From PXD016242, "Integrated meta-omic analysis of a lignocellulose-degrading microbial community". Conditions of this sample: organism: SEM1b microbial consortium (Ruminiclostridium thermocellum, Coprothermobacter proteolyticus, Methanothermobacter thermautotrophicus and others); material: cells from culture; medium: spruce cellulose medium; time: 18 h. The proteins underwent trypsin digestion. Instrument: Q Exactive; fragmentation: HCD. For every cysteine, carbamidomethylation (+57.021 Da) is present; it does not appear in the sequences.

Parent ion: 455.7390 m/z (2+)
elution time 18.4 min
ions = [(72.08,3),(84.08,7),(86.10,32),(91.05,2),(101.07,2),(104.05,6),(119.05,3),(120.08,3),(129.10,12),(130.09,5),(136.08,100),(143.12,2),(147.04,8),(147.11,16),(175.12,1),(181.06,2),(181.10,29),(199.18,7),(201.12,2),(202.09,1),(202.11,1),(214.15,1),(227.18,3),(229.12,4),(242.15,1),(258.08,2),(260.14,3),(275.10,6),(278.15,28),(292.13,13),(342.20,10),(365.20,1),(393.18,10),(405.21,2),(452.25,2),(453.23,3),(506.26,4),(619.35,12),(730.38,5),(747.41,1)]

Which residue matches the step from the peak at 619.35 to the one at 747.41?
The peaks are 128.06 apart, matching glutamine (Q) with residue mass 128.06.

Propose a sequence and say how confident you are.
YQLLDMK (confidence 99%)

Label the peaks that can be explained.
84.08 (K-NH3 immonium), 86.10 (L/I immonium), 101.07 (Q immonium), 104.05 (M immonium), 129.10 (y1-H2O), 130.09 (y1-NH3), 136.08 (Y immonium), 147.11 (y1), 199.18 (internal-LL-CO), 201.12 (internal-LD-CO), 214.15 (internal-QL-CO), 227.18 (internal-LL), 229.12 (internal-LD), 242.15 (internal-QL), 260.14 (y2-H2O), 275.10 (b2-NH3), 278.15 (y2), 292.13 (b2), 342.20 (internal-LLD), 365.20 (y6-H2O(2+)), 393.18 (y3), 405.21 (b3), 506.26 (y4), 619.35 (y5), 730.38 (y6-NH3), 747.41 (y6)

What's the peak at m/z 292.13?
mz=292.13; ion=b2; description=the first 2 residues (YQ), charge 1+

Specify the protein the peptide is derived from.
Acetate kinase (ackA, A0A1H2YPK8, Tepidimicrobium xylanilyticum), residues 15 to 21.

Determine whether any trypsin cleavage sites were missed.
Missed sites: 0.

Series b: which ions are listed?
b2 and b3.